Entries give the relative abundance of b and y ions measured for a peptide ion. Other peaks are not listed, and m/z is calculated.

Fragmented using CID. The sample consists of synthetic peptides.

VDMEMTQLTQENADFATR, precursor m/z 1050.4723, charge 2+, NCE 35
346.14 1 b3+
347.20 8 y3+
475.19 4 b4+
494.27 25 y4+
606.23 6 b5+
609.30 24 y5+
633.31 1 y11++
680.34 20 y6+
707.27 8 b6+
747.86 1 y13++
794.38 51 y7+
813.38 3 y14++
835.33 22 b7+
877.90 3 y15++
923.42 56 y8+
943.42 8 y16++
948.42 45 b8+
1152.53 100 y10+
1177.52 24 b10+
1265.61 50 y11+
1306.57 29 b11+
1393.67 33 y12+
1420.61 13 b12+
1491.65 18 b13+
1494.72 30 y13+
1606.67 19 b14+
1625.76 9 y14+
1753.74 21 b15+
1754.80 3 y15+
1824.78 13 b16+
1925.83 7 b17+

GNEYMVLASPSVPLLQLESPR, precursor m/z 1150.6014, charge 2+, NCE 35
359.20 2 y3+
488.25 1 y4+
601.33 5 y5+
694.29 4 b6+
729.39 4 y6+
803.96 1 y15++
807.37 5 b7+
842.47 4 y7+
853.50 2 y16++
878.41 10 b8+
919.02 1 y17++
965.44 31 b9+
1000.55 2 y18++
1052.61 54 y9+
1062.49 2 b10+
1065.07 1 y19++
1122.09 2 y20++
1238.71 3 y11+
1248.59 17 b12+
1335.76 100 y12+
1422.80 57 y13+
1458.73 2 b14+
1493.83 24 y14+
1571.81 3 b15+
1606.92 11 y15+
1699.87 2 b16+
1705.98 3 y16+
1812.96 1 b17+
1942.00 2 b18+

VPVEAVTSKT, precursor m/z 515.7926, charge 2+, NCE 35
197.13 8 b2+
248.16 2 y2+
268.16 2 y5++
296.20 4 b3+
335.19 3 y3+
417.73 5 y8++
425.24 11 b4+
436.24 9 y4+
456.26 29 b9++
466.26 100 y9++
496.28 13 b5+
535.31 6 y5+
595.34 10 b6+
606.35 13 y6+
696.39 5 b7+
735.39 15 y7+
783.42 6 b8+
834.46 20 y8+
911.52 11 b9+
931.51 7 y9+

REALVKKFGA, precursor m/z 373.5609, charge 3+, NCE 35
147.08 4 y2+
275.67 14 y5++
286.15 16 b2+
294.14 5 y3+
325.21 36 y6++
349.22 1 b6++
357.19 44 b3+
381.75 3 y7++
413.27 9 b7++
417.27 24 y8++
422.24 33 y4+
470.27 100 b4+
486.80 9 b8++
515.31 14 b9++
550.33 75 y5+
569.34 26 b5+
649.40 17 y6+
697.44 4 b6+

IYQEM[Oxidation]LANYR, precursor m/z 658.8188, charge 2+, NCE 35
277.15 19 b2+
338.18 51 y2+
392.19 4 y6++
405.21 27 b3+
452.23 100 y3+
456.72 5 y7++
520.75 62 y8++
523.26 86 y4+
534.26 23 b4+
602.28 86 y9++
636.35 66 y5+
681.29 19 b5+
783.38 48 y6+
794.38 34 b6+
865.41 60 b7+
912.42 100 y7+
979.46 34 b8+
1040.48 68 y8+
1142.52 14 b9+
1203.55 3 y9+

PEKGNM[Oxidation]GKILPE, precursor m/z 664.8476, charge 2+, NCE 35
227.10 3 b2+
245.11 47 y2+
355.20 3 b3+
358.20 7 y3+
412.22 3 b4+
429.71 2 b8++
459.24 2 y8++
471.28 2 y4+
486.25 4 b9++
526.26 2 b5+
542.79 26 b10++
551.80 21 y10++
591.32 16 b11++
599.38 3 y5+
616.32 4 y11++
656.40 21 y6+
673.30 2 b6+
730.32 4 b7+
803.43 2 y7+
858.41 10 b8+
917.48 1 y8+
971.50 9 b9+
974.50 8 y9+
1084.58 100 b10+
1102.59 3 y10+

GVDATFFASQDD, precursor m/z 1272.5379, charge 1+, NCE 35
464.16 5 y4+
535.20 6 y5+
591.28 14 b6+
682.27 59 y6+
738.35 39 b7+
809.38 78 b8+
829.34 40 y7+
896.41 44 b9+
930.38 17 y8+
1001.42 6 y9+
1024.47 82 b10+
1116.45 19 y10+
1139.50 100 b11+

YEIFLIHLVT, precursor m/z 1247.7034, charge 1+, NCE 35
469.28 4 y4+
582.36 2 y5+
666.35 3 b5+
779.43 5 b6+
842.51 1 y7+
916.49 30 b7+
955.60 2 y8+
1029.58 72 b8+
1128.65 100 b9+

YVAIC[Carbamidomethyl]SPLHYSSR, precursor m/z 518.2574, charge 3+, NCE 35
263.14 8 b2+
334.18 2 b3+
447.26 1 b4+
473.74 1 y8++
553.76 9 y9++
610.30 8 y10++
646.31 100 b11++
695.35 2 y12++

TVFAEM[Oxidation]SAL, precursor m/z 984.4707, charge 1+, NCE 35
348.19 6 b3+
437.21 5 y4+
548.27 6 b5+
566.25 3 y5+
637.29 6 y6+
695.31 14 b6+
782.34 19 b7+
784.35 42 y7+
853.38 100 b8+